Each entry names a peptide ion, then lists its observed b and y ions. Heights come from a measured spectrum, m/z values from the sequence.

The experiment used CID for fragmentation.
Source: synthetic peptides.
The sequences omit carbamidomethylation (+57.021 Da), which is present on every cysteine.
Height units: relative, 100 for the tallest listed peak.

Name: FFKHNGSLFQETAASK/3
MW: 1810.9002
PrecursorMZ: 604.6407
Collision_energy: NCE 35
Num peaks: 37
234.145 10 y2
295.144 13 b2
303.658 2 y6^2
305.182 11 y3
337.674 7 b5^2
366.185 7 b6^2
367.688 7 y7^2
376.219 14 y4
409.701 18 b7^2
423.239 4 b3
441.222 27 y8^2
466.243 61 b8^2
477.267 36 y5
497.764 20 y9^2
539.777 90 b9^2
541.280 2 y10^2
560.298 9 b4
569.791 10 y11^2
606.309 3 y6
626.812 2 y12^2
668.328 29 b11^2
674.341 6 b5
695.341 19 y13^2
718.852 17 b12^2
731.362 5 b6
734.368 100 y7
754.370 14 b13^2
759.389 39 y14^2
789.889 28 b14^2
818.394 16 b7
832.923 27 y15^2
881.436 84 y8
931.478 30 b8
994.520 17 y9
1078.547 10 b9
1081.552 5 y10
1138.574 3 y11

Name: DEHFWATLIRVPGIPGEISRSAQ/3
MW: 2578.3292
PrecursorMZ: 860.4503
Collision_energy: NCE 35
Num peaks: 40
382.136 11 b3
472.743 6 y9^2
500.730 1 b8^2
529.204 12 b4
548.279 3 y5
606.323 8 y12^2
635.322 18 b10^2
655.857 3 y13^2
661.363 5 y6
684.857 23 b11^2
715.283 10 b5
733.907 24 y14^2
761.894 7 b13^2
786.321 11 b6
790.405 24 y7
818.436 39 b14^2
847.427 10 y8
887.368 3 b7
895.473 1 b16^2
897.515 33 y17^2
933.034 57 y18^2
944.480 41 y9
959.994 2 b17^2
1000.452 7 b8
1016.536 3 b18^2
1026.073 100 y19^2
1057.564 3 y10
1060.052 1 b19^2
1099.608 60 y20^2
1113.536 5 b9
1114.585 5 y11
1138.103 3 b20^2
1168.137 3 y21^2
1181.619 1 b21^2
1211.638 14 y12
1217.137 8 b22^2
1269.637 2 b10
1310.706 3 y13
1368.706 4 b11
1635.864 4 b14

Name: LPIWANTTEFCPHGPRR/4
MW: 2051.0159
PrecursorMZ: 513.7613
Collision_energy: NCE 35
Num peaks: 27
175.119 3 y1
211.144 3 b2
324.228 3 b3
342.840 12 y8^3
360.207 16 y6^2
385.854 6 y9^3
419.537 13 y10^3
428.273 4 y3
440.222 32 y7^2
453.219 6 y11^3
485.294 12 y4
491.233 7 y12^3
576.939 3 y14^3
578.277 100 y9^2
581.345 4 b5
614.634 6 y15^3
622.353 3 y5
626.642 3 b16^3
628.801 24 y10^2
646.985 3 y16^3
679.325 4 y11^2
695.388 6 b6
719.406 3 y6
796.435 7 b7
879.437 3 y7
897.483 1 b8
1026.526 1 b9

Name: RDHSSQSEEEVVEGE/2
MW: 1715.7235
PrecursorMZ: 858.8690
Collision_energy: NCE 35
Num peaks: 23
334.124 3 y3
433.193 6 y4
496.226 4 b4
528.721 4 b9^2
532.261 2 y5
583.258 3 b5
593.242 33 b10^2
642.776 68 b11^2
661.304 2 y6
692.310 57 b12^2
711.317 21 b6
756.832 100 b13^2
785.342 26 b14^2
790.346 4 y7
798.349 6 b7
919.389 2 y8
927.391 10 b8
1006.421 2 y9
1056.434 7 b9
1185.477 15 b10
1221.512 2 y11
1284.545 34 b11
1383.614 19 b12

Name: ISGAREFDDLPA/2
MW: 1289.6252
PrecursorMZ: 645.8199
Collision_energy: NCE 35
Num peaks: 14
187.108 11 y2
300.192 2 y3
485.283 1 b5
496.228 4 b9^2
530.246 2 y5
545.762 3 y10^2
552.770 7 b10^2
589.278 2 y11^2
601.296 21 b11^2
614.326 4 b6
761.394 2 b7
876.421 3 b8
991.448 8 b9
1104.532 100 b10

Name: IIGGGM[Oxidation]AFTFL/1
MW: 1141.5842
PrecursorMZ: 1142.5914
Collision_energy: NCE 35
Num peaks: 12
527.286 2 y4
545.275 7 b6
598.324 6 y5
616.312 13 b7
745.359 18 y6
763.381 39 b8
802.380 3 y7
859.402 3 y8
864.428 30 b9
916.423 45 y9
1011.497 100 b10
1029.507 6 y10